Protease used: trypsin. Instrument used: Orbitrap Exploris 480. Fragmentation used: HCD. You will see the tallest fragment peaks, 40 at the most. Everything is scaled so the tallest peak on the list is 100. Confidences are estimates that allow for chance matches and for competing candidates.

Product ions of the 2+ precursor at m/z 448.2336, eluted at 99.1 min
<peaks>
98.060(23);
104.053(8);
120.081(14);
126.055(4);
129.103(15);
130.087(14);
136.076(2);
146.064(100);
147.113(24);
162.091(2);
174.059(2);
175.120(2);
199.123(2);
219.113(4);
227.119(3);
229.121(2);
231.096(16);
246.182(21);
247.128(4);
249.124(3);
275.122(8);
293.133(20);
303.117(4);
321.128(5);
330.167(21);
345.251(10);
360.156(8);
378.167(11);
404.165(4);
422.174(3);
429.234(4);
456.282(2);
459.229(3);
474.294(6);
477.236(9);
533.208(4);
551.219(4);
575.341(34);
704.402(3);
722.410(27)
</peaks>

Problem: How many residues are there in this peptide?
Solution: Residue count: 7.

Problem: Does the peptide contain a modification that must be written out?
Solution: Yes: an acetaldehyde adduct on the N-terminus and oxidation on M1.

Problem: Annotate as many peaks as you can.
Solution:
mz,ion
147.113,y1 +K
246.182,y2 +V
345.251,y3 +V
474.294,y4 +E
575.341,y5 +T
722.410,y6 +F
174.059,b1 +(+26.02)-M(+15.99)
321.128,b2 +F
422.174,b3 +T
551.219,b4 +E
129.103,y1-18
130.087,y1-17
456.282,y4-18
704.402,y6-18
303.117,b2-18
404.165,b3-18
533.208,b4-18
146.064,a1
293.133,a2
229.121,internal EV
231.096,internal TE
249.124,internal FT
330.167,internal TEV
360.156,internal FTE-18
378.167,internal FTE
429.234,internal TEVV
477.236,internal FTEV
104.053,Imm-M
120.081,Imm-F

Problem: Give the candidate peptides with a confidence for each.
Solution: (+26.02)-M(+15.99)FTEVVK
Match probability: 90%

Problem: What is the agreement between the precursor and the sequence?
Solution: Referenced to the computed m/z of 448.2333, the error is +0.6 ppm.

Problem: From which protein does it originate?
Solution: Antichymotrypsin-2 (P80034), residues 20 to 26 (shared; other genes: 5).

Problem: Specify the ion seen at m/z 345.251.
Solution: The peak at m/z 345.251 comes from y3, that is, the last 3 residues (VVK), charge 1+.